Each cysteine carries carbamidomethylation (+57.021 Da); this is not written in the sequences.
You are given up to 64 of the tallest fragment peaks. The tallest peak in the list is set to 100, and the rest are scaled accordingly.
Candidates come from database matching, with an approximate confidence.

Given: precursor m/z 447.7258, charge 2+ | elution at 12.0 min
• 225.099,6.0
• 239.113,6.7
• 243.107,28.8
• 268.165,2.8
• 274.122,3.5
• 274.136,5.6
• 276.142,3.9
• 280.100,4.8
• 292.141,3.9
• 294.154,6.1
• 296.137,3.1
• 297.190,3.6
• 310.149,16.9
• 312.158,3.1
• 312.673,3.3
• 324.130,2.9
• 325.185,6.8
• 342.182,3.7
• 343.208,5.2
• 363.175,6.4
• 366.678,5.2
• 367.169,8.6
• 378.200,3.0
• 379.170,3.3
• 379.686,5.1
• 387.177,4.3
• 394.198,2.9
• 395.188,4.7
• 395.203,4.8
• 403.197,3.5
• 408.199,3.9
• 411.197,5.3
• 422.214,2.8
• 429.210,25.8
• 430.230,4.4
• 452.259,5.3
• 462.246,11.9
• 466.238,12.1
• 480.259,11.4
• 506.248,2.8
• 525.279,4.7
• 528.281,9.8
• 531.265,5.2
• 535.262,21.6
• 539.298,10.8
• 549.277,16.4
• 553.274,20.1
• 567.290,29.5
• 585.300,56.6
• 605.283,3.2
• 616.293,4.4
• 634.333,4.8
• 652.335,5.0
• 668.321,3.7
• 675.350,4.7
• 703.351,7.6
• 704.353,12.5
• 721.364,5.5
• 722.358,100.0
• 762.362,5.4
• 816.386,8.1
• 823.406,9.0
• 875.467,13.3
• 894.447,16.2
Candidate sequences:
1. ATHGVSVSH (99%)
Calculated monoisotopic mass: 893.4355 Da
Matched intensity: 68%
Source protein: Large ribosomal subunit protein uL3 (rplC, Q9A8V3)
Location: 138-146
Observed mass: 893.437 Da
Peptide ends: one end was not made by the enzyme
Annotated peaks:
• 225.099,6.0 <y(2)-H2O>
• 239.113,6.7 <int(TH)>
• 243.107,28.8 <y(2)>
• 268.165,2.8 <none>
• 274.122,3.5 <none>
• 274.136,5.6 <none>
• 276.142,3.9 <none>
• 280.100,4.8 <none>
• 292.141,3.9 <b(3)-H2O>
• 294.154,6.1 <int(HGV)>
• 296.137,3.1 <int(THG)>
• 297.190,3.6 <none>
• 310.149,16.9 <b(3)>
• 312.158,3.1 <none>
• 312.673,3.3 <none>
• 324.130,2.9 <none>
• 325.185,6.8 <none>
• 342.182,3.7 <y(3)>
• 343.208,5.2 <none>
• 363.175,6.4 <none>
• 366.678,5.2 <none>
• 367.169,8.6 <b(4)>
• 378.200,3.0 <none>
• 379.170,3.3 <none>
• 379.686,5.1 <none>
• 387.177,4.3 <none>
• 394.198,2.9 <none>
• 395.188,4.7 <none>
• 395.203,4.8 <int(THGV)>
• 403.197,3.5 <y(8)-H2O²⁺>
• 408.199,3.9 <none>
• 411.197,5.3 <y(4)-H2O>
• 422.214,2.8 <none>
• 429.210,25.8 <y(4)>
• 430.230,4.4 <none>
• 452.259,5.3 <none>
• 462.246,11.9 <none>
• 466.238,12.1 <b(5)>
• 480.259,11.4 <none>
• 506.248,2.8 <none>
• 525.279,4.7 <a(6)>
• 528.281,9.8 <y(5)>
• 531.265,5.2 <none>
• 535.262,21.6 <b(6)-H2O>
• 539.298,10.8 <none>
• 549.277,16.4 <none>
• 553.274,20.1 <b(6)>
• 567.290,29.5 <y(6)-H2O>
• 585.300,56.6 <y(6)>
• 605.283,3.2 <none>
• 616.293,4.4 <none>
• 634.333,4.8 <b(7)-H2O>
• 652.335,5.0 <b(7)>
• 668.321,3.7 <none>
• 675.350,4.7 <none>
• 703.351,7.6 <none>
• 704.353,12.5 <y(7)-H2O>
• 721.364,5.5 <b(8)-H2O>
• 722.358,100.0 <y(7)>
• 762.362,5.4 <none>
• 816.386,8.1 <none>
• 823.406,9.0 <y(8)>
• 875.467,13.3 <none>
• 894.447,16.2 <precursor>

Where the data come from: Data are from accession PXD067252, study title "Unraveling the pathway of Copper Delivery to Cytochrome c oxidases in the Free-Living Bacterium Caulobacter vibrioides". The specimen is from Caulobacter vibrioides NA1000. The sample: strain: NA1000; material: whole cells. Proteins were cut into peptides with trypsin. Data were collected on timsTOF Pro.